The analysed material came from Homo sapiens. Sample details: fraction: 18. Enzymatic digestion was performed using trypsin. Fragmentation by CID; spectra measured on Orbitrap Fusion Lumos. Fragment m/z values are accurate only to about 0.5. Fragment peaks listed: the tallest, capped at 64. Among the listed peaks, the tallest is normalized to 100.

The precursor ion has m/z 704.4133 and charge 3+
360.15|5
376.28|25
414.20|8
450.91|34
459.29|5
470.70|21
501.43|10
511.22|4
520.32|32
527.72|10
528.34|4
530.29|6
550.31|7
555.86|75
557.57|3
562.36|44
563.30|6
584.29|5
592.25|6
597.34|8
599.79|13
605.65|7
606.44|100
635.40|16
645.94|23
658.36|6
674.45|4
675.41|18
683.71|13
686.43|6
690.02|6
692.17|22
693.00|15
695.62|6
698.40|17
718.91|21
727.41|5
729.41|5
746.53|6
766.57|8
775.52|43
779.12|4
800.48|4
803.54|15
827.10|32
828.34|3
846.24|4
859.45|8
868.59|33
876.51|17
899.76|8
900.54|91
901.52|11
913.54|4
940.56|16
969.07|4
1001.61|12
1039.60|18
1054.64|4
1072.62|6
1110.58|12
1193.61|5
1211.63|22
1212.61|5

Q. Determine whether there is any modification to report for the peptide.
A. Yes, the peptide bears a TMT 6/10/11-plex tag on the N-terminus and a TMT 6/10/11-plex tag on K16.

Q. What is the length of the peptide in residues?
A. Residues: 16.

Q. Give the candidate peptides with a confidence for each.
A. [+229.1629]-QPSADVLVATPGALWK[+229.1629] (99%)

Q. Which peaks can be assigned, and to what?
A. 376.28 [y1]; 414.20 [b6^2+]; 450.91 [y6^2+]; 501.43 [y7^2+]; 520.32 [b8^2+]; 555.86 [b9^2+]; 562.36 [y2]; 563.30 [y2 isotope]; 597.34 [b10-H2O^2+]; 606.44 [b10^2+]; 645.94 [b11-H2O^2+]; 674.45 [b12-H2O^2+]; 675.41 [y3]; 683.71 [b12^2+ or y11-H2O^2+]; 698.40 [prec-H2O^3+]; 718.91 [b13^2+]; 729.41 [y4-NH3]; 746.53 [y4]; 766.57 [b14-H2O^2+]; 775.52 [b14^2+]; 803.54 [y5]; 859.45 [b15-H2O^2+]; 868.59 [b15^2+]; 900.54 [y6]; 901.52 [y6 isotope]; 940.56 [b7]; 1001.61 [y7]; 1039.60 [b8]; 1054.64 [y8-H2O]; 1072.62 [y8]; 1110.58 [b9]; 1211.63 [b10]; 1212.61 [b10 isotope]

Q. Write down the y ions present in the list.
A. y1, y2, y3, y4, y5, y6, y7 and y8.

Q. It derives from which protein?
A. Probable ATP-dependent RNA helicase DDX28 (DDX28, Q9NUL7), residues 253 to 268.

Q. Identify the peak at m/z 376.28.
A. Identity of m/z 376.28: y1 - the last residue (K), charge 1+.

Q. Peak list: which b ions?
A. b6, b7, b8, b9, b10, b13, b14 and b15.